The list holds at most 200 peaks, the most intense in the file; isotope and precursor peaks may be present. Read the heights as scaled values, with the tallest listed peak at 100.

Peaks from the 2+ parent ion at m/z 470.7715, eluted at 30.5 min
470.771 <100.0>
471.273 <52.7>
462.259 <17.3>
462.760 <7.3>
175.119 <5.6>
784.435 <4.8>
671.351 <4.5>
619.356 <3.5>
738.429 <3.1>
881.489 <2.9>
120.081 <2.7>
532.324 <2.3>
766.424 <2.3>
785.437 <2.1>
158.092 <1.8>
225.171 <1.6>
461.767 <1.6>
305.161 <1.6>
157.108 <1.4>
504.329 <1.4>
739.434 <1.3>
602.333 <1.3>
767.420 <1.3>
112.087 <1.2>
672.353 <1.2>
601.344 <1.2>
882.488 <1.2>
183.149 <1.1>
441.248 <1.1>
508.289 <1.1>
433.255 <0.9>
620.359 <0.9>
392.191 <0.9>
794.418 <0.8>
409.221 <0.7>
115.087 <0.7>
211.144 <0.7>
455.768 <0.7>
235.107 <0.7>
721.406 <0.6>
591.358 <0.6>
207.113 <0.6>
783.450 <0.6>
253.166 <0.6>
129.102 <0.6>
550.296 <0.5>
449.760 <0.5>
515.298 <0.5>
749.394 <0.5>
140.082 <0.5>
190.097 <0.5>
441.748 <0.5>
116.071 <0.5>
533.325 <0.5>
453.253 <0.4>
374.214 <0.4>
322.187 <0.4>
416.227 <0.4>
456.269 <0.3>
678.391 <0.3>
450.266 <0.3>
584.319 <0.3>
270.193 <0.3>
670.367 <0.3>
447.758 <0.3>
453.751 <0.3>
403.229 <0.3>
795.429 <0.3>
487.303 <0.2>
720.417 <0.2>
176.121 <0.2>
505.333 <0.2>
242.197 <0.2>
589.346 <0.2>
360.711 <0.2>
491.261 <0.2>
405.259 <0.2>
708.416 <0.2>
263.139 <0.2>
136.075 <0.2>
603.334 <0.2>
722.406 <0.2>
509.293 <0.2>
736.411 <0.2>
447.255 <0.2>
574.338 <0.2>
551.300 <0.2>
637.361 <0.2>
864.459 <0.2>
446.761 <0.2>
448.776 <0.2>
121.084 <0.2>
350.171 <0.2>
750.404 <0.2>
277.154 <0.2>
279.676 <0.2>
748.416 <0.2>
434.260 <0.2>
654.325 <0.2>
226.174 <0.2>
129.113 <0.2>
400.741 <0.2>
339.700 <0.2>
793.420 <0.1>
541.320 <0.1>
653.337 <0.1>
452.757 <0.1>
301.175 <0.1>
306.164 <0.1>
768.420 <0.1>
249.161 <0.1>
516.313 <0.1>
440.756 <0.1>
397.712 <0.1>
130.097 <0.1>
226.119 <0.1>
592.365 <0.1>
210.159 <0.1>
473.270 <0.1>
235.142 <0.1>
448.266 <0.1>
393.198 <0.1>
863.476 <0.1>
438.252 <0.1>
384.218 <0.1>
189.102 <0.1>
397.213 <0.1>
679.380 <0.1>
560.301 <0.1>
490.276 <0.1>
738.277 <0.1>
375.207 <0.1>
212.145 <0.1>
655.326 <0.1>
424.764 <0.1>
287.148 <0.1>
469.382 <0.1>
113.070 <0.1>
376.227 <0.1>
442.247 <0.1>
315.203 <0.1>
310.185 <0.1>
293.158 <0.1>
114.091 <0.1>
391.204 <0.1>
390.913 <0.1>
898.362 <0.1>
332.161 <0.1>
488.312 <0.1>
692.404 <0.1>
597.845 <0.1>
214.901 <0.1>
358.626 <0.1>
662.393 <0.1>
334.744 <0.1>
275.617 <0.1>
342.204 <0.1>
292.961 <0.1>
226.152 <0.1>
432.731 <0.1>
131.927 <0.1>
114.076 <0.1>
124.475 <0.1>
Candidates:
#1 RLYVSFR | 99%
Formula: C44H69N13O10
Calculated mass: 939.5290 Da
Mass error: -0.6 ppm
Share of listed intensity explained: 90%
Stretches of unproven order: none
Peak identities: 175.12 is y1, 322.19 is y2, 409.22 is y3, 508.29 is y4, 671.35 is y5, 784.44 is y6, 270.19 is b2, 433.26 is b3, 532.32 is b4, 619.36 is b5, 310.19 is b5(2+), 766.42 is b6, 157.11 is y1-H2O, 158.09 is y1-NH3, 305.16 is y2-NH3, 392.19 is y3-NH3, 490.28 is y4-H2O, 491.26 is y4-NH3, 653.34 is y5-H2O, 654.33 is y5-NH3, 253.17 is b2-NH3, 416.23 is b3-NH3, 515.30 is b4-NH3, 601.34 is b5-H2O, 602.33 is b5-NH3, 301.18 is b5-H2O(2+), 748.42 is b6-H2O, 749.39 is b6-NH3, 375.21 is b6-NH3(2+), 129.11 is a1, 242.20 is a2, 405.26 is a3, 504.33 is a4, 591.36 is a5, 738.43 is a6, 461.77 is precursor-H2O(2+), 462.26 is precursor-NH3(2+), 470.77 is precursor(2+), 207.11 is int SF-CO, 235.11 is int SF, 249.16 is int LY-CO, 263.14 is int YV, 277.15 is int LY, 332.16 is int YVS-H2O, 350.17 is int YVS, 112.09 is imm R-NH3, 120.08 is imm F, 136.08 is imm Y, 121.08 is imm F isotope, 176.12 is y1 isotope, 306.16 is y2-NH3 isotope, 393.20 is y3-NH3 isotope, 434.26 is b3 isotope, 462.76 is precursor-NH3(2+) isotope, 471.27 is precursor(2+) isotope, 505.33 is a4 isotope, 509.29 is y4 isotope, 533.33 is b4 isotope, 592.37 is a5 isotope, 603.33 is b5-NH3 isotope, 620.36 is b5 isotope, 655.33 is y5-NH3 isotope, 672.35 is y5 isotope, 739.43 is a6 isotope, 750.40 is b6-NH3 isotope, 767.42 is b6 isotope, 768.42 is b6 2nd isotope, 785.44 is y6 isotope

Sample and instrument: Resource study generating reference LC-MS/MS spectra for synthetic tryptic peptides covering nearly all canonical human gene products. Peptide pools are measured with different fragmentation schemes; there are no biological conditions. Spectra were acquired by HCD fragmentation. The peptides are synthetic standards.